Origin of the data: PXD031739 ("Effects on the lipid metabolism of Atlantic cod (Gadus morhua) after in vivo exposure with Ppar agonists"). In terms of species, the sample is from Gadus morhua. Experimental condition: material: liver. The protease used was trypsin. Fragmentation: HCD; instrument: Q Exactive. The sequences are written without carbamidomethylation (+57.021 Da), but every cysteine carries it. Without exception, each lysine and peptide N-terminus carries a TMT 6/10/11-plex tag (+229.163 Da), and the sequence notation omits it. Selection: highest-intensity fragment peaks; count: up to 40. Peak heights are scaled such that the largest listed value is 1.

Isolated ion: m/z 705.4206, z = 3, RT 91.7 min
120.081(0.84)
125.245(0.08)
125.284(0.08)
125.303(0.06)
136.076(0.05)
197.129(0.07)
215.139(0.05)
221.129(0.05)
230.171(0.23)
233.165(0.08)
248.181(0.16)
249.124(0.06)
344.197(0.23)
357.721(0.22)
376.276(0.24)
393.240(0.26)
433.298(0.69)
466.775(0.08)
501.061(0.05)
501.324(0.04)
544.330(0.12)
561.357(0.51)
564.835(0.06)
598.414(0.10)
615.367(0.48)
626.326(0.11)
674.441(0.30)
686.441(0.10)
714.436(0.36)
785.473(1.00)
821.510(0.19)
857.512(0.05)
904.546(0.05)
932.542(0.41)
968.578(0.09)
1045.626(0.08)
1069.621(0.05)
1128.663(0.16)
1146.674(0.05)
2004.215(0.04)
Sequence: GLTNVAFLTFFLQGK, almost certain
Formula: C96[13C]8H162N20[15N]2O24; Monoisotopic mass: 2113.2341 Da; Matched intensity: 78%; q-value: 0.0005; Protein's organism: Gadus morhua
Marked peaks: 120.08 is imm(F), 197.13 is int LT-H2O, 215.14 is int LT, 221.13 is int TF-CO, 230.17 is tag ion, 249.12 is int TF, 376.28 is y1, 433.30 is y2, 501.32 is b3, 544.33 is y3-NH3, 561.36 is y3, 615.37 is b4, 674.44 is y4, 686.44 is a5, 714.44 is b5, 785.47 is b6, 821.51 is y5, 904.55 is a7, 932.54 is b7, 968.58 is y6, 1045.63 is b8, 1069.62 is y7, 1128.66 is b9-H2O, 1146.67 is b9